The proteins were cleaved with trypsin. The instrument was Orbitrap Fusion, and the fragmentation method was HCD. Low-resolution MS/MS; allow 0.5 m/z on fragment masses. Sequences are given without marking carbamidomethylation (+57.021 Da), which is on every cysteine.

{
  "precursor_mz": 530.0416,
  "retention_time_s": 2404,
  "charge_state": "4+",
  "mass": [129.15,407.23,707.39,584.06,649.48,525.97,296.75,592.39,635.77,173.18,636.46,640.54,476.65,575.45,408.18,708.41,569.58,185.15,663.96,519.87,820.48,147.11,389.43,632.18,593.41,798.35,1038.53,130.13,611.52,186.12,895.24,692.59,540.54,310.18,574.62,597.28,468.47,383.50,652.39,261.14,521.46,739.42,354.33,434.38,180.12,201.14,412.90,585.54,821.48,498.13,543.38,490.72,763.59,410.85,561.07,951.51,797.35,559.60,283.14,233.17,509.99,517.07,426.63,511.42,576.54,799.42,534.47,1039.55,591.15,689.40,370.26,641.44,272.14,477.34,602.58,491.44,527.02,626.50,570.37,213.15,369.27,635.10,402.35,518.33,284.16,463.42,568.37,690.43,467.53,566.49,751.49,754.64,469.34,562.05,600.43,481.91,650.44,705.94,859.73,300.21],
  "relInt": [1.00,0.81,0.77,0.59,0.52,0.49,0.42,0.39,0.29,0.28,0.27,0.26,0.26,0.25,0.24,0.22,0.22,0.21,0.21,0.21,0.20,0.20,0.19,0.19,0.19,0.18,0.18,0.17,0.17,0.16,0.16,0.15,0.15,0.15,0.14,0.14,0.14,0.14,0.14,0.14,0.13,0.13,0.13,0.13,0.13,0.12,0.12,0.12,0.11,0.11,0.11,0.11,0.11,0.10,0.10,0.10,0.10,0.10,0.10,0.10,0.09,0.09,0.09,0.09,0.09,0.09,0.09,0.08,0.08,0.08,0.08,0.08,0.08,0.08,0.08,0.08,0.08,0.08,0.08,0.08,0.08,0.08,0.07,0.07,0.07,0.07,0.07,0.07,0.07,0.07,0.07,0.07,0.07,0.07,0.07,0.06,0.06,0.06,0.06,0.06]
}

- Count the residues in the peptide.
  19 residues.

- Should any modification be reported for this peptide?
  No, there is none to report.

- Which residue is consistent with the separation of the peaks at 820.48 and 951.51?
  The peaks are 131.03 apart, matching methionine (M) with residue mass 131.04.

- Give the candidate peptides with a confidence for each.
  KSLASKDHIVSMIDGKPYK, 99%

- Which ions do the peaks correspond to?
  129.15 = y1-H2O, 147.11 = y1, 296.75 = y5(2+), 310.18 = y2, 354.33 = y6(2+), 407.23 = y3, 408.18 = y3 isotope, 410.85 = y7(2+), 434.38 = b8(2+), 481.91 = b9-H2O(2+), 490.72 = b9(2+), 518.33 = y4-NH3, 519.87 = y9(2+), 540.54 = b10(2+), 569.58 = y10(2+), 584.06 = b11(2+), 592.39 = y5, 593.41 = y5 isotope, 640.54 = b12-H2O(2+), 649.48 = b12(2+), 689.40 = y6-H2O, 705.94 = b13(2+), 707.39 = y6, 708.41 = y6 isotope, 763.59 = b14(2+), 820.48 = y7, 821.48 = y7 isotope, 859.73 = y15(2+), 895.24 = y16(2+), 951.51 = y8, 1038.53 = y9, 1039.55 = y9 isotope

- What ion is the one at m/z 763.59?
  m/z 763.59 is due to b14(2+), that is, the first 14 residues (KSLASKDHIVSMID), charge 2+.

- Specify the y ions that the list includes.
  y1, y2, y3, y5, y6, y7, y8, y9, y10, y15 and y16.